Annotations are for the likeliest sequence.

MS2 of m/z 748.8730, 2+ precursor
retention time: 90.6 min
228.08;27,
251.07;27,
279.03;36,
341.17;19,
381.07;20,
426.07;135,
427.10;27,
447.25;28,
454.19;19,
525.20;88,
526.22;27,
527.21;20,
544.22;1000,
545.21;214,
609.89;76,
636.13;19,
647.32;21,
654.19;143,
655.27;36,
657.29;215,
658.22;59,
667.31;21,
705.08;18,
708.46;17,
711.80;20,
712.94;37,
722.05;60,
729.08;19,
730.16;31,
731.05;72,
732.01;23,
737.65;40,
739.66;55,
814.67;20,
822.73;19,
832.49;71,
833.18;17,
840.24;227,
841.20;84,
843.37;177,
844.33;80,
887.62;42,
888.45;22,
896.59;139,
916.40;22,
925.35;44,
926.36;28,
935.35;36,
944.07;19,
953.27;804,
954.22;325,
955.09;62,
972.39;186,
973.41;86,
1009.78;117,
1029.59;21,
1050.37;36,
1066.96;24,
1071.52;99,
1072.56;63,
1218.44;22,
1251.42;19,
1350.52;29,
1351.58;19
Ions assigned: y_4 447.25 | y_5 544.22 | y_6 657.29 | y_7 843.37 | y_8 972.39 | y_9 1071.52 | y_10 1218.44 | y_10(2+) 609.89 | b_2 279.03 | b_3 426.07 | b_4 525.20 | b_5 654.19 | b_6 840.24 | b_7 953.27 | b_8 1050.37 | b_10 1251.42 | b_11 1350.52 | y_2-H2O 228.08 | b_5-H2O 636.13 | b_7-H2O 935.35 | a_2 251.07 | a_7 925.35 | b_3 iso1 427.10 | y_5 iso1 545.21 | b_5 iso1 655.27 | y_6 iso1 658.22 | b_6 iso1 841.20 | y_7 iso1 844.33 | b_7 iso1 954.22 | y_8 iso1 973.41 | y_9 iso1 1072.56 | b_11 iso1 1351.58
Candidates:
1. DYFVEWIPSNVK | 0.99
Modifications: none | Theoretical neutral mass: 1495.7347 Da | Precursor error: -2.2 ppm | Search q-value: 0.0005 | Neutral mass: 1495.731 Da | Order not shown by the fragments: D1-Y2, S9-N10

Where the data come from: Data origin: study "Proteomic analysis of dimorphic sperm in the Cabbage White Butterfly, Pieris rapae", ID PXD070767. Species sampled: Pieris rapae rapae. Sample details: health: wild-caught adult male. Cleavage enzyme: trypsin. MS2 spectra: CID, acquired on Orbitrap Fusion Lumos. Fragments were measured at unit resolution, so match them within 0.5 m/z.